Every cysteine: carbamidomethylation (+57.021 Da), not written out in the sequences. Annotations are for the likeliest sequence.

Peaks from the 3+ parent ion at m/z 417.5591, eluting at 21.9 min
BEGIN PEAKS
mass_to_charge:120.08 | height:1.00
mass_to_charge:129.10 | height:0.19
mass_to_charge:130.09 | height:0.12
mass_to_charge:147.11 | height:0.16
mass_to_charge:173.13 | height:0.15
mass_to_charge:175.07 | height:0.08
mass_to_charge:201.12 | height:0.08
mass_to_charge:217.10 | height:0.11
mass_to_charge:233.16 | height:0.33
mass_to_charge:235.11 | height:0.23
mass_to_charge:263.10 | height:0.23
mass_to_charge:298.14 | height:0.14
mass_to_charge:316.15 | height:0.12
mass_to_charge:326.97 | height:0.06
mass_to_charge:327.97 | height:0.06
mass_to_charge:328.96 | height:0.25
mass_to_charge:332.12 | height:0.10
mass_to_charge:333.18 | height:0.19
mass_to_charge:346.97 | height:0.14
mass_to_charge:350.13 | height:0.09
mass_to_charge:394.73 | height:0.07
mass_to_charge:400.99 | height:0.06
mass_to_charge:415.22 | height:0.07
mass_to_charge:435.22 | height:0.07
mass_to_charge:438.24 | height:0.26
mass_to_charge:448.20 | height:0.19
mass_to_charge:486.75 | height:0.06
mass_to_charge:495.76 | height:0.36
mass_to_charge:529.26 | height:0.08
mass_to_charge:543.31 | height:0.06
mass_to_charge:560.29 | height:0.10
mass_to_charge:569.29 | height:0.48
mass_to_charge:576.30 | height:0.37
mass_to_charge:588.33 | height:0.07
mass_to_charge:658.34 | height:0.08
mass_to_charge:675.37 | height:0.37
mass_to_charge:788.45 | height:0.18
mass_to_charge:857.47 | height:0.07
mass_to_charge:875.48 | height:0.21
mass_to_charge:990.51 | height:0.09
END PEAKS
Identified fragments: y1 +K 147.11, y3 +GE 333.18, y4 +D 448.20, y7 +LVK 788.45, y7^2+ 394.73, y8 +S 875.48, y8^2+ 438.24, y9 +D 990.51, y9^2+ 495.76, y10^2+ +F 569.29, b5 576.30, b6 +V 675.37, y1-H2O 129.10, y1-NH3 130.09, y3-NH3 316.15, y6-NH3 658.34, y8-H2O 857.47, y9-H2O^2+ 486.75, y10-H2O^2+ 560.29, a2 233.16, internal-SL-CO 173.13, internal-SL 201.12, internal-FD-CO 235.11, internal-FD 263.10, internal-FDS-H2O 332.12, internal-FDS 350.13, internal-DSLV 415.22, imm F 120.08
Candidate peptides:
  LFDSLVKDGEK	0.99
Mods: none
Molecular formula: C56H91N13O19
Monoisotopic mass: 1249.6554 Da
Precursor mass error: +0.0 ppm
Cleavages seen: 9 of 10
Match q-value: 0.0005
Observed mass: 1249.655 Da
Order not shown by the fragments: G9-E10

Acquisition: Sample details: material: biological traces on historical clothing; extract: SDS-PAGE single band, trypsin digest. Protein digestion was performed with trypsin. MS used: Orbitrap Astral.